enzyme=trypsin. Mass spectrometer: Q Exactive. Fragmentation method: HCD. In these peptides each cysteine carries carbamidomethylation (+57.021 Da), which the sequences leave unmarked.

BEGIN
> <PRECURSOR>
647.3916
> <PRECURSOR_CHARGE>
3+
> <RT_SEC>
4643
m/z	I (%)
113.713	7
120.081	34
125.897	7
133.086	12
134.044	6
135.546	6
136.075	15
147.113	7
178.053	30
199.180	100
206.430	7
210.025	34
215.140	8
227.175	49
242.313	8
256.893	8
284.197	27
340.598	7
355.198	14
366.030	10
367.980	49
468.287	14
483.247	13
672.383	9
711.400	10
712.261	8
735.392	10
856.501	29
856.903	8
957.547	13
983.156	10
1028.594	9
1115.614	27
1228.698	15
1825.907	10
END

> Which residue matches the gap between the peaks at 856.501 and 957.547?
The gap equals 101.046 and corresponds to threonine (T), which has a residue mass of 101.048.

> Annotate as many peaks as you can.
y1 +K = 147.113, y4 +LAH = 468.287, y6 +GF = 672.383, y8 +AL = 856.501, y9 +T = 957.547, y10 +A = 1028.594, y11 +S = 1115.614, y12 +L = 1228.698, b2 +LL = 227.175, b3 +G = 284.197, a2 = 199.180, int LT = 215.140, imm(F) = 120.081

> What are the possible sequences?
LLGLTTILSATALGFLAHK [firm, 99%]

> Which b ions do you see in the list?
b2 and b3.